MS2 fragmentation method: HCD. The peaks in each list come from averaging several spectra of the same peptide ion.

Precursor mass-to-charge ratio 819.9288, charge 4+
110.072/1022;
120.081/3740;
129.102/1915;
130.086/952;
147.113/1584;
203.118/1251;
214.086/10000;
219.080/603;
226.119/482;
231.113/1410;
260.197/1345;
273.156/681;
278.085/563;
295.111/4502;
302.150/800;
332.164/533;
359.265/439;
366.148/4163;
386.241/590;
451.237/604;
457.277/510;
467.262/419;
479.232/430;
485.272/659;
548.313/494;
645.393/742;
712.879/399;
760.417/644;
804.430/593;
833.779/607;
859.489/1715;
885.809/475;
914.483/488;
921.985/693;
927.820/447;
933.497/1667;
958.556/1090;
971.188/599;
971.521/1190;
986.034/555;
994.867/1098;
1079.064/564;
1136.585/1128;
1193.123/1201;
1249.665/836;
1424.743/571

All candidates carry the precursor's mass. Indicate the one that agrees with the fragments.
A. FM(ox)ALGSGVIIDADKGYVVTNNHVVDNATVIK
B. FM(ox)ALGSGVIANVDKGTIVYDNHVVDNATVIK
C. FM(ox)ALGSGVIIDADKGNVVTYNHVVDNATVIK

The answer is FM(ox)ALGSGVIIDADKGYVVTNNHVVDNATVIK, option A. Matched b and y ions: 23 for A, 17 for B and 21 for C.

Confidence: 99%
Fragment matches: 110.072 = immonium H, 120.081 = immonium F, 129.102 = y1-18, 130.086 = y1-17, 147.113 = y1, 219.080 = int M(ox)A, 231.113 = b2-64, 260.197 = y2, 295.111 = b2, 302.150 = b3-64, 332.164 = int M(ox)AL, 359.265 = y3, 366.148 = b3, 451.237 = a4, 479.232 = b4, 548.313 = y10^2+, 645.393 = y6, 712.879 = y13^2+, 760.417 = y7, 859.489 = y8, 914.483 = y26^3+, 921.985 = y17^2+, 933.497 = y27^3+, 958.556 = y9, 971.188 = y28^3+, 971.521 = y28^3+ 13C, 986.034 = y18^2+, 994.867 = y29^3+, 1079.064 = y20^2+, 1136.585 = y21^2+, 1193.123 = y22^2+, 1249.665 = y23^2+, 1424.743 = y13